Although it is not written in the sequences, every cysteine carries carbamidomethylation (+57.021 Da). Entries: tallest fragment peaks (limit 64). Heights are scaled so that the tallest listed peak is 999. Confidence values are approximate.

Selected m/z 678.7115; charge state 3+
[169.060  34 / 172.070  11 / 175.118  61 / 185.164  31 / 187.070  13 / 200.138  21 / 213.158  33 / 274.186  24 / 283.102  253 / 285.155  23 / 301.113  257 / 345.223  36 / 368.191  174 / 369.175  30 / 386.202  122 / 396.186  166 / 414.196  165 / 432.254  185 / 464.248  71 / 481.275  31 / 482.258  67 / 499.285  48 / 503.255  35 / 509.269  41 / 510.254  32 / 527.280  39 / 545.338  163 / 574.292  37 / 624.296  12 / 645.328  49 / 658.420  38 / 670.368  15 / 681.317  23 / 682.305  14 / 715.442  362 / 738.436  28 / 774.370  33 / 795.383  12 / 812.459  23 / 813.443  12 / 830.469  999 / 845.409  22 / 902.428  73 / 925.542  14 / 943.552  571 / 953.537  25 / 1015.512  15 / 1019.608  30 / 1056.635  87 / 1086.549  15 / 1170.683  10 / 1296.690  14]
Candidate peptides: {"LVLDSPLPLAIGAEAAAEQR": 0.90}
Monoisotopic mass: 2033.1157 Da | Error: -1.5 ppm | Share of listed intensity explained: 10% | Bonds covered: 11 of 19 | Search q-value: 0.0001 | Precursor neutral mass: 2033.113 Da | Order not fixed by the main ion series: L1-V2, L3-L7, P8-L9, A17-Q19
Ion assignments: 175.12 -> y1, 185.16 -> a2, 213.16 -> b2, 503.26 -> y4, 574.29 -> y5, 645.33 -> y6, 738.44 -> b7, 774.37 -> y7, 845.41 -> y8, 902.43 -> y9, 1015.51 -> y10, 1019.61 -> b10, 1086.55 -> y11, 1296.69 -> y13
Likely interfering peptide: EGNLIDGLISAVR/2 at m/z 678.88, with 187.07 -> b2, 274.19 -> y2, 301.11 -> b3, 345.22 -> y3, 414.20 -> b4, 432.25 -> y4, 527.28 -> b5, 545.34 -> y5, 658.42 -> y6, 715.44 -> y7, 830.47 -> y8, 943.55 -> y9, 1056.64 -> y10, 1170.68 -> y11

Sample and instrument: The specimen is from Mycolicibacterium smegmatis. Recorded for this sample: material: cells; genotype: ApeB-FLAG; treatment: anhydrotetracycline induction; dose: 10 ng/mL anhydrotetracycline; time: stationary phase (24 h); medium: Middlebrook 7H9 with 0.2% glycerol and 0.05% Tween 80; extract: anti-FLAG immunoprecipitation eluate. Proteins were cut into peptides with trypsin. MS2 spectra: HCD, acquired on Orbitrap Fusion Lumos.